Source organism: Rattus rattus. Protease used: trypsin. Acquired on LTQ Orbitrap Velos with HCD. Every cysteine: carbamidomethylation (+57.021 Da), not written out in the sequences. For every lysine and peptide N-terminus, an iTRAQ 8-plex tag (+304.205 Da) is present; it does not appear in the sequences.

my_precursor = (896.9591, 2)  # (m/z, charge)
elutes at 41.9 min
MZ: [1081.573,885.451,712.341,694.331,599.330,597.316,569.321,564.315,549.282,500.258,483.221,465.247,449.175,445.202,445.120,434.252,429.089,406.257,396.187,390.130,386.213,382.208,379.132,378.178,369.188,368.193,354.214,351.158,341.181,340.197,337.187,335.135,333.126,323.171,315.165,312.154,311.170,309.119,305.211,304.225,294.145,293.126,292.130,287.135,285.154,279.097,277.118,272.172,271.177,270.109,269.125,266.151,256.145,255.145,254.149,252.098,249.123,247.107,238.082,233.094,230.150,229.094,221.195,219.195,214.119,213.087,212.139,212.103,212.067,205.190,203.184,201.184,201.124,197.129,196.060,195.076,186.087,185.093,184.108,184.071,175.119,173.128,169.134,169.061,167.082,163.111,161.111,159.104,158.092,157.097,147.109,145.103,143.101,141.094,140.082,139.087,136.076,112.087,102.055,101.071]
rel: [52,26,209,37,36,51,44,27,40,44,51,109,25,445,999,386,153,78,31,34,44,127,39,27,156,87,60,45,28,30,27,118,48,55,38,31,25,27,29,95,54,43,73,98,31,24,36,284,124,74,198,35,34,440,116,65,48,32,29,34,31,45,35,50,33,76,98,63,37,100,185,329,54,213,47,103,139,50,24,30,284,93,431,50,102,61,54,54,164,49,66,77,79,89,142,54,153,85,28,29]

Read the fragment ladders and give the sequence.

The uncharged mass of the precursor at m/z 896.9591 (2+) is 1791.904 Da.

y ladder (C-terminus first), start = water + proton (19.018):
y1 175.119: +156.101 = R
y2 272.172: +97.053 = P
y3 386.213: +114.041 = N
y4 500.258: +114.045 = N
y5 599.330: +99.072 = V
y(n) 885.451: +286.121 = a stretch that the mass alone does not identify
y(n) 1081.573: +196.122 = a gap that fits P + V (order open)
MH+ minus the last y ion: 711.34 = a stretch that the mass alone does not identify

b series, N-terminal end first, starting from the mass of a proton (1.007):
b1 434.252: +433.245 = E with the terminal +304.21
b2 597.316: +163.064 = Y
b3 712.341: +115.025 = D

Together the steps give EYD<gap 196.122><gap 286.121>VNNPR, with each open stretch written as its mass.

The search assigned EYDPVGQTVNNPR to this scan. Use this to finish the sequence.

196.122 = PV (calculated 196.121)
286.121 = GQT (calculated 286.128)
Its calculated mass is 1791.906 Da, and the precursor gives 1791.904.

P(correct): 99%
Assigned peaks: 175.119 y1, 272.172 y2, 386.213 y3, 500.258 y4, 599.330 y5, 885.451 y8, 1081.573 y10, 434.252 b1, 597.316 b2, 712.341 b3, 158.092 y1-NH3, 255.145 y2-NH3, 369.188 y3-NH3, 483.221 y4-NH3, 694.331 b3-H2O, 406.257 a1, 569.321 a2, 254.149 int. PVG, 269.125 int. GQT-H2O, 285.154 int. VGQ, 287.135 int. GQT, 312.154 int. DPV, 315.165 int. TVN, 382.208 int. PVGQ, 101.071 imm(Q), 102.055 imm(E), 112.087 imm(R-NH3), 136.076 imm(Y), 305.211 tag ion, 256.145 y2-NH3 isotope